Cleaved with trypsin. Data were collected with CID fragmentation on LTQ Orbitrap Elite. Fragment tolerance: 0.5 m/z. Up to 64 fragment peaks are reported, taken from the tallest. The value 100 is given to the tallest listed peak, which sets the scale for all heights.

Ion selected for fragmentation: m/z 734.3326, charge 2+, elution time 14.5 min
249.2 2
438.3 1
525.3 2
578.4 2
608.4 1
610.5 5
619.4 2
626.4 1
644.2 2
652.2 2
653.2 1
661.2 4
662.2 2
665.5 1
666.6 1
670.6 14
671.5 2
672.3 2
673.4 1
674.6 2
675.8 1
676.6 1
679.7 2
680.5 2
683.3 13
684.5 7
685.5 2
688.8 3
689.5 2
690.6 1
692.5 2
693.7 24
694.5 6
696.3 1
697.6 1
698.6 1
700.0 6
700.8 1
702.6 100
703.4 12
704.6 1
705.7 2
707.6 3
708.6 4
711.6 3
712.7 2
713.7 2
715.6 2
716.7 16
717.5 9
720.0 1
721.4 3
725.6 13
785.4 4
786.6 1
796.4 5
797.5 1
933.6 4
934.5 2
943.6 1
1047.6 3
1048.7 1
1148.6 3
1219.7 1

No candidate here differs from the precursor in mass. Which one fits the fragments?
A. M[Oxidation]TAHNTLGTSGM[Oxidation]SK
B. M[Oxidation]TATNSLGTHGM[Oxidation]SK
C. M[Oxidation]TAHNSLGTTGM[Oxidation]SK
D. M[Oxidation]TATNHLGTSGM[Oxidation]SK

(D)

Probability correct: 99%
Explained peaks: 525.3 y5 | 610.5 y12^2 | 672.3 b6 | 683.3 y7 | 725.6 parent-H2O^2 | 785.4 b7 | 786.6 b7 13C | 796.4 y8 | 797.5 y8 13C | 933.6 y9 | 934.5 y9 13C | 1047.6 y10 | 1048.7 y10 13C | 1148.6 y11